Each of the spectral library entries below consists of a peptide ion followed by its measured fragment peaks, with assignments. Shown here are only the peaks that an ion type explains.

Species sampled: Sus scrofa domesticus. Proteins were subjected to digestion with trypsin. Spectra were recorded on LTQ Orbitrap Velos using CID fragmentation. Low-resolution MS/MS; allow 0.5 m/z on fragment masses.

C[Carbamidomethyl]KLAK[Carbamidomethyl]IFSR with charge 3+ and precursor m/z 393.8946
- 409.3|100 <y3>
- 522.4|47 <y4>
- 446.6|44 <y7++>
- 262.2|18 <y2>
- 523.4|12 <y4 isotope>
- 410.4|11 <y3 isotope>
- 354.5|10 <y5++>
- 658.6|7 <b5>
- 175.1|6 <y1>
- 289.3|5 <b2>
- 473.4|4 <b4>
- 402.4|3 <b3>
- 659.5|3 <b5 isotope>
Reliability: 0.90